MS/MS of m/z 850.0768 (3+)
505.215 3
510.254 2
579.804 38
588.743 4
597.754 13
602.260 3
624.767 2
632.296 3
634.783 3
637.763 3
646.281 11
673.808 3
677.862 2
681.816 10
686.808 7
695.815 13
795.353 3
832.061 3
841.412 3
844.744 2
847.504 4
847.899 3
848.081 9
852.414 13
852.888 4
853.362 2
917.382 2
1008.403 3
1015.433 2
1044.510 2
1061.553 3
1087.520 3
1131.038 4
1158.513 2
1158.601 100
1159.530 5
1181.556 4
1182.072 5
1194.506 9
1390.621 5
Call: SVTSSSSSGHYNPVPNDSLAVSDIK (confidence 90%)
Modifications: none
Molecular formula: C107H170N30O42
Mass error: -0.1 ppm
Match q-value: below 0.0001
Measured neutral mass: 2547.209 Da
Peaks accounted for:
579.804 y11++
588.743 b12-H2O++
597.754 b12++
637.763 b13-NH3++
646.281 b13++
677.862 y13++
686.808 b14-H2O++
695.815 b14++
917.382 b10
1044.510 y10-NH3
1061.553 y10
1087.520 b22++
1131.038 y22++
1158.601 y11
1181.556 y23++
1194.506 b12
1390.621 b14

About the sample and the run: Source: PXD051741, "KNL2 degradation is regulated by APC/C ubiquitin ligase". Sample source (organism): Arabidopsis thaliana. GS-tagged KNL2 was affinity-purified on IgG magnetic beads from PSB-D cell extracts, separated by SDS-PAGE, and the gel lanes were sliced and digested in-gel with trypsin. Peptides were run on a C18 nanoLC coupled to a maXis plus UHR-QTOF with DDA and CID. Sample conditions: extract: IgG bead affinity purification, in-gel tryptic digest. The digestion used trypsin. MS used: maXis.